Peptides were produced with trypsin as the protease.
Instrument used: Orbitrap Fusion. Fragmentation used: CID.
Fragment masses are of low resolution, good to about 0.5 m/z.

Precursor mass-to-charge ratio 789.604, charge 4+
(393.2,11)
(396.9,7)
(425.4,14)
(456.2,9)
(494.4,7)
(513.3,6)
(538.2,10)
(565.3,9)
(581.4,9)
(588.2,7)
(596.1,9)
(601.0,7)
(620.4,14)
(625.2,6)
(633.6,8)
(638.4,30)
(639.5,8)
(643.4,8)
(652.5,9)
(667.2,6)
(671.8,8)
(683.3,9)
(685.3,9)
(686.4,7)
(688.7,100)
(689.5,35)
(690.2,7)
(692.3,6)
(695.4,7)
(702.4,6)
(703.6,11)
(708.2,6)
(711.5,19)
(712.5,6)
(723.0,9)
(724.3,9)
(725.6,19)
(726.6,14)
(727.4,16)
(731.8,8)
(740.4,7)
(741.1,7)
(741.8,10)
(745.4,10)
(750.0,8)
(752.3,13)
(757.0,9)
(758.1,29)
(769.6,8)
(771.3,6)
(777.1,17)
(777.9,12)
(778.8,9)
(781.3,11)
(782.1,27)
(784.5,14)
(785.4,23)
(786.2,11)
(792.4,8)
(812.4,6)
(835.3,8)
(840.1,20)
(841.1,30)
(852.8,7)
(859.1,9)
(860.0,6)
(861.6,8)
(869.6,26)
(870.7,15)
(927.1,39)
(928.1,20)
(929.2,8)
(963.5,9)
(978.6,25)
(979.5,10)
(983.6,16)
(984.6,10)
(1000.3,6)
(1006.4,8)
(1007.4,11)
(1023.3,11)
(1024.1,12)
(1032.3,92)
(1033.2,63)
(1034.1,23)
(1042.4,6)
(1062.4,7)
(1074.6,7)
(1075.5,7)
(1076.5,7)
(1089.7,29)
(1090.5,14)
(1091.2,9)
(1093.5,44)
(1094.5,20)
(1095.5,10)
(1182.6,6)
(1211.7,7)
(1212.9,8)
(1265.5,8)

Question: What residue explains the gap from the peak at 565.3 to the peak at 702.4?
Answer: Between the peaks lies a gap of 137.1, matching histidine (H), for which the residue mass is 137.1.

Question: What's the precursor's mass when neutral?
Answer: M = (m/z − 1.00728) × 4 = 3154.387 Da.

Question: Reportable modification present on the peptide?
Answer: Yes. To report: oxidation on M29.

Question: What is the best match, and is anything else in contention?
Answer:
- HGVVTSGPGGEDPLDGQMGVSTNSSSHPM(+15.99)SSK | firm

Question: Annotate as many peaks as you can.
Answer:
ion	m/z
b4+	393.2
b10++	425.4
b5+	494.4
y5+	565.3
b6+	581.4
b13++	596.1
b7-H2O+	620.4
y12++	633.6
b7+	638.4
b7+ iso1	639.5
b14++	652.5
y20+++	688.7
y6+	702.4
y14++	711.5
y7-H2O+	771.3
y15++	777.1
p-H2O++++	785.4
b9+	792.4
y16++	841.1
y17++	869.6
y18++	927.1
y9+	963.5
b11+	978.6
b11+ iso1	979.5
y19++	983.6
y20++	1032.3
y21++	1089.7
b12+	1093.5
b12+ iso1	1094.5
y23++	1182.6
y12+	1265.5

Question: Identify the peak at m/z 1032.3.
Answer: The ion y20++ accounts for m/z 1032.3: the last 20 residues (PLDGQMGVSTNSSSHPMSSK), charge 2+.

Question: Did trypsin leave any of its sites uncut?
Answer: No missed cleavages.

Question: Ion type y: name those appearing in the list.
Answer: y5, y6, y9, y12, y14, y15, y16, y17, y18, y19, y20, y21 and y23.

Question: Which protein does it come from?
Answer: Mediator of RNA polymerase II transcription subunit 1 (MED1, Q15648), residues 1312 to 1343.